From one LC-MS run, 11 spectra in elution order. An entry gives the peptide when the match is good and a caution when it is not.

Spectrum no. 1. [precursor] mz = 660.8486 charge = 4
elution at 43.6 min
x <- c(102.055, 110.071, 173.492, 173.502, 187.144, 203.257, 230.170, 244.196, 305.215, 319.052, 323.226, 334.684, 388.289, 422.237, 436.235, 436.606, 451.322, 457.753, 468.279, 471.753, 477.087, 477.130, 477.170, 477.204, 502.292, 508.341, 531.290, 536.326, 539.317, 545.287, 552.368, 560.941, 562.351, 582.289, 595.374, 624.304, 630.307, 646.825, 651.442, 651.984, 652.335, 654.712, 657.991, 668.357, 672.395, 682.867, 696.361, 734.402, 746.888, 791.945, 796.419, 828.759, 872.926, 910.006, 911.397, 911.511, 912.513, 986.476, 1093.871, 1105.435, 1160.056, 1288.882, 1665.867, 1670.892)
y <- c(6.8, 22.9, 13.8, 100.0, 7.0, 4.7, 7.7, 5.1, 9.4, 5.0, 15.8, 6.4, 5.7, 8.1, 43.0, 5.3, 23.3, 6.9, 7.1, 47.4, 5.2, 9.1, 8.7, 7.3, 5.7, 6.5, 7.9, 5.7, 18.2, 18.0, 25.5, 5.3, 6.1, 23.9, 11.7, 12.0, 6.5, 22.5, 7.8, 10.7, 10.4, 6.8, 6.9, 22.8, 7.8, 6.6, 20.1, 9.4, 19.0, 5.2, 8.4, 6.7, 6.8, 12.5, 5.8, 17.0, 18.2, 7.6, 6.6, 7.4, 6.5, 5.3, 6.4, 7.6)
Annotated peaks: y1 451.322, y3 595.374, b1 468.279, b2 539.317, b3 668.357, b4 796.419, E immonium 102.055, cleaved tag 305.215
Top hit: [TMTpro]-YAEQQDEEEK[TMTpro]GEGSK[TMTpro] with an M+1 precursor (0.80)

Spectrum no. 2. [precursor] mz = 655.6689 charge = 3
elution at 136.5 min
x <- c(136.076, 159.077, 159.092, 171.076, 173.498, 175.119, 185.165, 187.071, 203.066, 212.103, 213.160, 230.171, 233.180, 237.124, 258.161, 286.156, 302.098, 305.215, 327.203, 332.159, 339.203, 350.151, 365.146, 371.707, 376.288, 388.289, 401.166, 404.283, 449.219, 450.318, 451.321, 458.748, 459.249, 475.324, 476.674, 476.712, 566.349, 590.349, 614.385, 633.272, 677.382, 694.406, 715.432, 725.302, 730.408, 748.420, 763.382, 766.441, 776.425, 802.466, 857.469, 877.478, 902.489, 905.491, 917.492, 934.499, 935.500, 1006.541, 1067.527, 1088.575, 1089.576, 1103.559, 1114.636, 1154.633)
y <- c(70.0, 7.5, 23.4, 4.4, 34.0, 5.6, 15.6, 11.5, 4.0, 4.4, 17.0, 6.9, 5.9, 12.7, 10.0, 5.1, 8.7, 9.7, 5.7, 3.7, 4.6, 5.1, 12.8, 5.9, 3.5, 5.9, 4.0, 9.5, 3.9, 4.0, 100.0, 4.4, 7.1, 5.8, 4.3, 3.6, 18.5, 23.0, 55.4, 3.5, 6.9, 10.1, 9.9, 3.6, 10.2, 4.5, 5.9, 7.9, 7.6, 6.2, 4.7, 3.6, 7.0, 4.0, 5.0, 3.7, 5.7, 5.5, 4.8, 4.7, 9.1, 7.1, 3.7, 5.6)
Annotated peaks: y1 451.321, y2 614.385, y3 715.432, y4 802.466, y5 917.492, y5²⁺ 459.249, y7 1103.559, b2 213.160, b3 327.203, b6 763.382, a2 185.165, internal GE-CO 159.077, internal GE 187.071, internal DS 203.066, internal WV-CO 258.161, internal WV 286.156, internal GED 302.098, internal YW 350.151, internal NSY 365.146, internal VGED 401.166, internal YWV 449.219, Y immonium 136.076, W immonium 159.092, cleaved tag 305.215
Top hit: VLNSYWVGEDSTYK[TMTpro] (0.99)
Modifications: a TMTpro tag on K14 | Formula: C84[13C]7H134N18[15N]2O28 | Monoisotopic mass: 1963.9852 Da | Backbone bonds with an ion: 9 of 13 | Protein's organism: Mus musculus | Order not shown by the fragments: V1-L2, S4-W6, G8-E9

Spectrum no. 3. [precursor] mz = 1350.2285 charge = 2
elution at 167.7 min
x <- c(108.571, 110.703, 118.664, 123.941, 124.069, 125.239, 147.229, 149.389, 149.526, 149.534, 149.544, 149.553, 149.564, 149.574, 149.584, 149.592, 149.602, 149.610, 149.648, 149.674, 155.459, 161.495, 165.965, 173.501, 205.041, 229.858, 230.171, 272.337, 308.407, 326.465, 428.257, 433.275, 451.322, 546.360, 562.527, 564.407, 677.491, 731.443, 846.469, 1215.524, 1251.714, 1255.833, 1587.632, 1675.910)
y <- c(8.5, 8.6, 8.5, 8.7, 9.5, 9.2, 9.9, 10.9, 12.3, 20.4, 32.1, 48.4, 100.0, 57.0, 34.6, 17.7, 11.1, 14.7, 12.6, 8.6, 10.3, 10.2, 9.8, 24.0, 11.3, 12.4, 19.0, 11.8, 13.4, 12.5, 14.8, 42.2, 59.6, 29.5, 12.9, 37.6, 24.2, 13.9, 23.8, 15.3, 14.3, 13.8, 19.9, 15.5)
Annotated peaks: y1 451.322, y2 564.407, y3 677.491, b1 433.275, b2 546.360, b4 731.443, b5 846.469
Top hit: [TMTpro]-QLGQDESTAITSEQNDILK[TMTpro] with an M+1 precursor (0.90)
Modifications: a TMTpro tag on the N-terminus and a TMTpro tag on K19 | Formula: C102[13C]14H194N26[15N]4O42 | Monoisotopic mass: 2697.4318 Da | Backbone bonds with an ion: 7 of 18 | Protein's organism: Mus musculus | Order not shown by the fragments: G3-Q4, E6-D16

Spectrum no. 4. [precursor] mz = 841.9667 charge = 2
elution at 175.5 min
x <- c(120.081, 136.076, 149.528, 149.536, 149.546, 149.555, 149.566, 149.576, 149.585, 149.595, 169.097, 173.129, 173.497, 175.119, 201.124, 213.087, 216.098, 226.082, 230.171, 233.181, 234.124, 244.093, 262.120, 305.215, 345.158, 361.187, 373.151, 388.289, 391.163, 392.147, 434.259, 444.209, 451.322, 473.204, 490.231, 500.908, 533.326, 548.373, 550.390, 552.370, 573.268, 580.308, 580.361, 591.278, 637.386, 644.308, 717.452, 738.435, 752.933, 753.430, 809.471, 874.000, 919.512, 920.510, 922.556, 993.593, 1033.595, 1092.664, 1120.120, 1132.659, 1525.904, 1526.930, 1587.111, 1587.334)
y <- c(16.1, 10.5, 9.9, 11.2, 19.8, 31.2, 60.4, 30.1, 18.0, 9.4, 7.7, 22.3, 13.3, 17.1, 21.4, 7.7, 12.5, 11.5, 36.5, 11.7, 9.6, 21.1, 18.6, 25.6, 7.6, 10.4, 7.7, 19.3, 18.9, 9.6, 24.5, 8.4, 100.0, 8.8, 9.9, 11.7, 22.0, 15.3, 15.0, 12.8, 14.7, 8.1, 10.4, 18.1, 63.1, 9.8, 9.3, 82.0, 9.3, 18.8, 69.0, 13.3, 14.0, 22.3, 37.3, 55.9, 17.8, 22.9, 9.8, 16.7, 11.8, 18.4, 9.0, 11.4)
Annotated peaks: y1 451.322, y2 580.361, y3 637.386, y4 738.435, y5 809.471, y6 922.556, y7 993.593, y8 1092.664, b2 201.124, b4 444.209, b5 591.278, b5-H2O 573.268, a2 173.129, internal EN-CO 216.098, internal EN-H2O 226.082, internal NF-CO 234.124, internal EN 244.093, internal NF 262.120, internal NFV 361.187, internal ENF-H2O 373.151, internal ENF 391.163, internal VENF 490.231, F immonium 120.081, cleaved tag 305.215
Top hit: TVENFVALATGEK[TMTpro] (0.99)
Modifications: a TMTpro tag on K13 | Formula: C69[13C]7H124N16[15N]2O24 | Monoisotopic mass: 1681.9211 Da | Backbone bonds with an ion: 10 of 12 | Protein's organism: Mus musculus | Order not shown by the fragments: T1-V2, E3-N4

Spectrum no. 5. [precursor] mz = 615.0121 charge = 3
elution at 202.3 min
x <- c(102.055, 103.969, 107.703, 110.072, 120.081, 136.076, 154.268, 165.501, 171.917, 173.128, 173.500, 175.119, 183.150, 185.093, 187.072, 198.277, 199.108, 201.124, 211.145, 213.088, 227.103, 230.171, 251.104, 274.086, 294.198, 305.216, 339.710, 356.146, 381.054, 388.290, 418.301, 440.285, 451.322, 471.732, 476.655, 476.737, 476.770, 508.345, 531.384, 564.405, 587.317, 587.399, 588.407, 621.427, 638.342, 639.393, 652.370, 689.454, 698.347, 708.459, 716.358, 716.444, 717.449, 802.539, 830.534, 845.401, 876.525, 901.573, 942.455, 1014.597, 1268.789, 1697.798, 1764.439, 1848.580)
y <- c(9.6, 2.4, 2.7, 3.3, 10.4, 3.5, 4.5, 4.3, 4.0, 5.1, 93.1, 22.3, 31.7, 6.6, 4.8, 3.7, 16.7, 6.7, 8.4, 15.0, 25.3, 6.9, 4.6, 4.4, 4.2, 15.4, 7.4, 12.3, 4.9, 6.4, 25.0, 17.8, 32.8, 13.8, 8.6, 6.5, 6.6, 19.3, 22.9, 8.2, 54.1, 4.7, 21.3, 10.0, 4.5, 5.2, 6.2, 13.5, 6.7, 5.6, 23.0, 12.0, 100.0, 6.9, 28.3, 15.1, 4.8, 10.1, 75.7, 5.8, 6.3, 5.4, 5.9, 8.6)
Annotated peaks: y1 175.119, y5 587.317, y6 716.358, y7 845.401, y8 942.455, y8²⁺ 471.732, b1 418.301, b2 531.384, b3 588.407, b4 717.449, b5 830.534, b6 901.573, y6-H2O 698.347, a4 689.454, a5 802.539, internal SL-CO 173.128, internal PS 185.093, internal GE 187.072, internal PE-CO 199.108, internal SL 201.124, internal PE 227.103, internal PEE 356.146, E immonium 102.055, cleaved tag 305.216
Top hit: [TMTpro]-LIGELAPEEPSLDR (0.99)
Modifications: a TMTpro tag on the N-terminus | Formula: C75[13C]7H136N18[15N]2O27 | Monoisotopic mass: 1842.0059 Da | Backbone bonds with an ion: 10 of 13 | Protein's organism: Mus musculus | Order not shown by the fragments: P10-D13

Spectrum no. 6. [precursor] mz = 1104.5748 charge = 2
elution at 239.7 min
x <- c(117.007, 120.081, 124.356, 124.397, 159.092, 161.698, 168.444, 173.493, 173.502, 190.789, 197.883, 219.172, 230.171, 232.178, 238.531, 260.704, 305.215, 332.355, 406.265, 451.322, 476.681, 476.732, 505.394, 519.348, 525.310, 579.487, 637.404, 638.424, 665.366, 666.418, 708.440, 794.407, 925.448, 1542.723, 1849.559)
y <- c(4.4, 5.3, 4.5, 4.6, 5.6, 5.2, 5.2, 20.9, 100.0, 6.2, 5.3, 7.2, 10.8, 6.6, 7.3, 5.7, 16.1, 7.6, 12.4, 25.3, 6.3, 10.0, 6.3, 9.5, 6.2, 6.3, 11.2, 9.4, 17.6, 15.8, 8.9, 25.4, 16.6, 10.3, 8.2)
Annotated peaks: y1 451.322, y2 637.404, y3 708.440, b3 665.366, b4 794.407, b5 925.448, W immonium 159.092, cleaved tag 305.215
Top hit: [TMTpro]-C[Carbamidomethyl]SIEMPNISYAWK[TMTpro] with an M+1 precursor (0.85); alternatively [TMTpro]-C[Carbamidomethyl]SIEMPN[Deamidated]ISYAWK[TMTpro] (0.10)
Either deamidation, or the instrument picked a heavier isotope.
Modifications: a TMTpro tag on the N-terminus, carbamidomethylation on C1 and a TMTpro tag on K13 | Formula: C87[13C]14H157N19[15N]4O27S2 | Monoisotopic mass: 2206.1412 Da | Backbone bonds with an ion: 6 of 12 | Protein's organism: Mus musculus | Order not shown by the fragments: C1-I3, P6-Y10

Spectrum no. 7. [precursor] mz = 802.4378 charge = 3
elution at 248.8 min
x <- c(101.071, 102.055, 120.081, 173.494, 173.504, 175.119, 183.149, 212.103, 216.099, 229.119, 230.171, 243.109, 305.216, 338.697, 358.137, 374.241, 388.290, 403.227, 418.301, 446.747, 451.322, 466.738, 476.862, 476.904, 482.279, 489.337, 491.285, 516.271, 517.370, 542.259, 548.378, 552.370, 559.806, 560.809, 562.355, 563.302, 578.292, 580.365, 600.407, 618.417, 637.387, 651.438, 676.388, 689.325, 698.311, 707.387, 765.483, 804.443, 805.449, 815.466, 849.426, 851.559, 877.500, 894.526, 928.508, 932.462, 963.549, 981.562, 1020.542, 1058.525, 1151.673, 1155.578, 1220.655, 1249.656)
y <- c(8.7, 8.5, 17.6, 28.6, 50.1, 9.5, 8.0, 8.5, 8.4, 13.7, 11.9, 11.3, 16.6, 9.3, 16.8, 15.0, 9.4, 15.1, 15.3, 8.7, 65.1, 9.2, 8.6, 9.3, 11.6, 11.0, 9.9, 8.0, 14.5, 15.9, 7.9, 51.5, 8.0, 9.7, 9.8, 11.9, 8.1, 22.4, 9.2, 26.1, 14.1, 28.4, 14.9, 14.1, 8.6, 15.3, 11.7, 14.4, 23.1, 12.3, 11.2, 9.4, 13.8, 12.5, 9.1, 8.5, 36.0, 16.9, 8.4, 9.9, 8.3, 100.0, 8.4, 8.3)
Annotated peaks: y1 175.119, y6 689.325, y9 1058.525, y10 1155.578, y10²⁺ 578.292, b1 418.301, b2 517.370, b3 618.417, b4 765.483, b5 894.526, b6 981.562, b8 1151.673, b3-H2O 600.407, b6-H2O 963.549, Q immonium 101.071, E immonium 102.055, F immonium 120.081, cleaved tag 305.216
Top hit: [TMTpro]-LVTFESVAVPLQQGAEQQ[Deamidated]R (0.50); alternatively [TMTpro]-LVTFESVAVPLQQGAEQ[Deamidated]QR (0.45)
Localization is not certain.
Protein's organism: Mus musculus

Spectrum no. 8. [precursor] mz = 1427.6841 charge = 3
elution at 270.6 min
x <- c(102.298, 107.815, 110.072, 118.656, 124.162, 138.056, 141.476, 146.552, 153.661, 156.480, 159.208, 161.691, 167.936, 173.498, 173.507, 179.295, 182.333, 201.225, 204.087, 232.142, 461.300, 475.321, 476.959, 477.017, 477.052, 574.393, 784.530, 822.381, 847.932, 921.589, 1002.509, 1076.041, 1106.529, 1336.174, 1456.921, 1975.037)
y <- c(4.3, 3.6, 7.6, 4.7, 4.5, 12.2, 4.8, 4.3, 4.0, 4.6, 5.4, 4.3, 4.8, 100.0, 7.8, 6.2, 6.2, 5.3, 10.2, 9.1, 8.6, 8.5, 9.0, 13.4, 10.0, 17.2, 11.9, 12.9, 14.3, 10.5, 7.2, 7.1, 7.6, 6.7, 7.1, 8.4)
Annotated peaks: y2 232.142, y17²⁺ 822.381, b2 475.321, b3 574.393, b5 784.530, b6 921.589, b6²⁺ 461.300, b13²⁺ 847.932, H immonium 110.072
Top hit: [TMTpro]-GLVPLHWADDDGNPTEQYPLNPN[Deamidated]GSPGGIAGIC[Carbamidomethyl]SQDGR with an M+1 precursor (0.50)

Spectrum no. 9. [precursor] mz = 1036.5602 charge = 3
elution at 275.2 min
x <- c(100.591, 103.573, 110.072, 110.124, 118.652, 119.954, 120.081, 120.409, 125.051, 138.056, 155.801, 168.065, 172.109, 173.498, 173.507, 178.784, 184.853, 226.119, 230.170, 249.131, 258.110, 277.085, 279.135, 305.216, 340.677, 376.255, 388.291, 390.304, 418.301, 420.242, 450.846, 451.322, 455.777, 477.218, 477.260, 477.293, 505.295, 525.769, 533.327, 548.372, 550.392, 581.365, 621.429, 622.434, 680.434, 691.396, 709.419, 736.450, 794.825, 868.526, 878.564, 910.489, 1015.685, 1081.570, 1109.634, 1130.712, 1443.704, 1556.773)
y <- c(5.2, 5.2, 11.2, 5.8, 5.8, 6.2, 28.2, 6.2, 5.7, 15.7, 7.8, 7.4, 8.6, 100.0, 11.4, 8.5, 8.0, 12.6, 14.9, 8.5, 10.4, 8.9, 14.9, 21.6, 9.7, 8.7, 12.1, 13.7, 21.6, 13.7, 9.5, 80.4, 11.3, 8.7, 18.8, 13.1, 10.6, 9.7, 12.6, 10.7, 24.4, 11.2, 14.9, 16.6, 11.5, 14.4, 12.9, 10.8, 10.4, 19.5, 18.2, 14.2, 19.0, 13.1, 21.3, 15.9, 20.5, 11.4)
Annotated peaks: y1 451.322, y2 550.392, y7 1015.685, y8 1130.712, b1 420.242, b2 533.327, b4 691.396, b10 1443.704, H immonium 110.072, F immonium 120.081, cleaved tag 305.216
Top hit: [TMTpro]-DITGFQDSFQIPDHAN[Deamidated]GPLVVVK[TMTpro] with an M+1 precursor (0.90)
Modifications: a TMTpro tag on the N-terminus, deamidation on N16 and a TMTpro tag on K23 | Formula: C129[13C]14H222N30[15N]4O42 | Monoisotopic mass: 3105.6632 Da | Backbone bonds with an ion: 8 of 22 | Protein's organism: Mus musculus | Order not shown by the fragments: T3-G4, F5-Q10, I11-A15, G17-V21

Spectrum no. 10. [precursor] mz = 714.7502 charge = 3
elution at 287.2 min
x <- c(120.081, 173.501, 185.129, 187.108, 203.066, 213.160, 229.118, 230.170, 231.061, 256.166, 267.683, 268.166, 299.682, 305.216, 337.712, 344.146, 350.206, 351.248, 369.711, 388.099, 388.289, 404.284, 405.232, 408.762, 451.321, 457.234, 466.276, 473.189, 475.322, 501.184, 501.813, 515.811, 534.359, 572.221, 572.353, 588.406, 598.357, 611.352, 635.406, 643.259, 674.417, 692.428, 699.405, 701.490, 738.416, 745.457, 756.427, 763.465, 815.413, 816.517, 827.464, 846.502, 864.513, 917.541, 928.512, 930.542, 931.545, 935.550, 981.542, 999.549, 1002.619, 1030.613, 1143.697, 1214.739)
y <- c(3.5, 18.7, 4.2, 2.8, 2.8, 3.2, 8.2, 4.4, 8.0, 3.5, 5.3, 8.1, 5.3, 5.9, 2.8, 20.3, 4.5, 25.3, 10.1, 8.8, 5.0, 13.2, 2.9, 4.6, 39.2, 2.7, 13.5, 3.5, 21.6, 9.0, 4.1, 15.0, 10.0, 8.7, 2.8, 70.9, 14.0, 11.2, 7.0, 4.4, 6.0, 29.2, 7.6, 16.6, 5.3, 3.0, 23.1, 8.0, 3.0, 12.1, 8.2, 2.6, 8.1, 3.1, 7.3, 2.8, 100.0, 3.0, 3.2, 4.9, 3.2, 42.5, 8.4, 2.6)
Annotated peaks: y1 451.321, y6 928.512, y7 999.549, y10²⁺ 699.405, b1 404.284, b5 745.457, b6 931.545, b7 1030.613, b8 1143.697, b9 1214.739, y7-H2O 981.542, a7 1002.619, F immonium 120.081, cleaved tag 305.216
Top hit: [TMTpro]-VNVAGWVLAGSADFK[TMTpro] (0.75)

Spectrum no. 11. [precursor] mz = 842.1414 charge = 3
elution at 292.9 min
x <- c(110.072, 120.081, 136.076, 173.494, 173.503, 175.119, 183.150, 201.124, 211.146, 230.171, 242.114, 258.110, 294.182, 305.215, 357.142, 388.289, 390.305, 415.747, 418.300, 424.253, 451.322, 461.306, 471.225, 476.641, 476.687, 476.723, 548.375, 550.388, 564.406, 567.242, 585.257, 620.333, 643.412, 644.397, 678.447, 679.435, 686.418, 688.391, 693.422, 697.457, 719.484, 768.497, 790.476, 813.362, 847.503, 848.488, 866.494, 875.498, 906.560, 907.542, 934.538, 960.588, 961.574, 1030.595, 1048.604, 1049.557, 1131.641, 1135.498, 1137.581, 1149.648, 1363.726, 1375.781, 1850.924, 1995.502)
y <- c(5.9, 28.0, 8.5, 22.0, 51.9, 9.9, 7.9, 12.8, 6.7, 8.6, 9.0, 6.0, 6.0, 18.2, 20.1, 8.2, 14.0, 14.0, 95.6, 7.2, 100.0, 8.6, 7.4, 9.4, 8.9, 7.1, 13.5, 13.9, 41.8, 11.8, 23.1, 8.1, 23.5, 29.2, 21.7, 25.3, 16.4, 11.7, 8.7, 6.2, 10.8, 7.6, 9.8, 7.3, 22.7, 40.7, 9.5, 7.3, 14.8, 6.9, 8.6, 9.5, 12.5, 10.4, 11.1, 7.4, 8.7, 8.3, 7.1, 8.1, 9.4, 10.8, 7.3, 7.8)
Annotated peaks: y1 451.322, y2 564.406, y3 678.447, y5 906.560, y10 1375.781, y10²⁺ 688.391, b1 418.300, b3 644.397, b5 848.488, b6 961.574, b7 1048.604, b8 1149.648, b7-H2O 1030.595, b8-H2O 1131.641, a1 390.305, internal IS 201.124, internal PGS 242.114, internal PGSD 357.142, internal PGSDLD 585.257, F immonium 120.081, cleaved tag 305.215
Top hit: [TMTpro]-LPQ[Deamidated]FGISTPGSDLDINIK[TMTpro] (0.30)

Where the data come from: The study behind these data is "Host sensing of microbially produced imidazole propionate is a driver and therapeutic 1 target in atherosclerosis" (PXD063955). Taxon: Mus musculus. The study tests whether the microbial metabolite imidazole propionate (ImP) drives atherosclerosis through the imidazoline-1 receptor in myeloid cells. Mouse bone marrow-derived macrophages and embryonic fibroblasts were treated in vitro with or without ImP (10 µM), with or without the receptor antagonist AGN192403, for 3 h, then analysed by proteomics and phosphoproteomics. The digest was prepared with trypsin. Instrument used: Orbitrap Fusion. Fragmentation used: HCD.